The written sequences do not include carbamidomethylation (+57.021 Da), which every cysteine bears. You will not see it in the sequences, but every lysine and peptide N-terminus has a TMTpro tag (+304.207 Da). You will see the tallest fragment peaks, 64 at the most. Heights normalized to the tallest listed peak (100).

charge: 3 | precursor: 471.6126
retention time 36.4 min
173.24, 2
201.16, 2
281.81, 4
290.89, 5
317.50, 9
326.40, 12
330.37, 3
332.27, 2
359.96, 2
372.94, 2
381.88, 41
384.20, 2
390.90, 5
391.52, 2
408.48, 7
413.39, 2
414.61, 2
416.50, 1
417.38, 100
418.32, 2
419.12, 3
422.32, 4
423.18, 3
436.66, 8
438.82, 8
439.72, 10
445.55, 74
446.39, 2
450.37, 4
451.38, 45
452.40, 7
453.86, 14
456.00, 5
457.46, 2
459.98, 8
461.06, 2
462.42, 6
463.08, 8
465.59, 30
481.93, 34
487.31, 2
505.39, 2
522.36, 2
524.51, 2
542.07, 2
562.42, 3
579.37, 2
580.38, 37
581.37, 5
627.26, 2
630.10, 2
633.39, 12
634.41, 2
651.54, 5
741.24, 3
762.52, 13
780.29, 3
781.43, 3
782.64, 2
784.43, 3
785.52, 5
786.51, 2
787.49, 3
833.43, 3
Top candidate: LSQEAEK, probability 75% or SLQEAEK, probability 10%
Precursor neutral mass: 1411.816 Da
Fragment assignments, taking the likeliest candidate:
317.50,b3++ or y3-H2O++
326.40,y3++
381.88,b4++
390.90,y4++
417.38,b5++
451.38,y1
452.40,y1 M+1
465.59,p-H2O+++
481.93,b6++
505.39,b2
562.42,y2-H2O
580.38,y2
581.37,y2 M+1
633.39,b3
651.54,y3
762.52,b4
833.43,b5

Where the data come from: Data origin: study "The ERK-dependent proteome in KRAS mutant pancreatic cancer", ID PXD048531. Sample source (organism): Homo sapiens. The sample: material: cultured cells; health: pancreatic ductal adenocarcinoma (KRAS mutant); extract: total peptides (global proteome); multiplexed conditions: SCH772984 1 uM vs vehicle (DMSO), 1 h and 24 h; fraction: 16. Digestion enzyme: trypsin. Instrument = Orbitrap Fusion Lumos; fragmentation = CID. Fragments were measured at unit resolution, so match them within 0.5 m/z.